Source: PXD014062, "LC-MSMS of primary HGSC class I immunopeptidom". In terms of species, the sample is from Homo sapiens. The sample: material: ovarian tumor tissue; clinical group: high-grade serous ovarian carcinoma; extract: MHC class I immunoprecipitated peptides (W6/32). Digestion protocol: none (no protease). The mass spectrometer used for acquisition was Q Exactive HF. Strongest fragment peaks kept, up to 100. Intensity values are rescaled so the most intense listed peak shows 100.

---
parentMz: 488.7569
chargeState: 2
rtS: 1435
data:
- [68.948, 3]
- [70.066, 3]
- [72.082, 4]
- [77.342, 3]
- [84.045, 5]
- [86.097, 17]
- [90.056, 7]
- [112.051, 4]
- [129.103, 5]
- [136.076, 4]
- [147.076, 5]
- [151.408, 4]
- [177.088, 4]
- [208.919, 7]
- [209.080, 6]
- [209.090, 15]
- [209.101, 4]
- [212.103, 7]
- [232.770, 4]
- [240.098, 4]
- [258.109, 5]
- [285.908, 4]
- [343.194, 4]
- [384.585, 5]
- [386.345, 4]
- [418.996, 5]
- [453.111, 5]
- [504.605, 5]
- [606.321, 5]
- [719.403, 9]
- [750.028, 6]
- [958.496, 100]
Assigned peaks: 90.056 = y1 +A, 177.088 = y2 +S, 606.321 = y6, 719.403 = y7 +I, 258.109 = b2 +QE, 240.098 = b2-H2O, 343.194 = a3, 72.082 = imm(V), 84.045 = imm(E-H2O), 86.097 = imm(L/I)
Proposed sequence: QEISRVSSA
Match confidence: confident
PTMs: none | Elemental formula: C39H69N13O16 | Calculated mass: 975.4985 Da | Matched intensity: 24% | Cleavages seen: 4 of 8 | Source protein: Teashirt homolog 2 (TSHZ2, Q9NRE2) | Taxon: Homo sapiens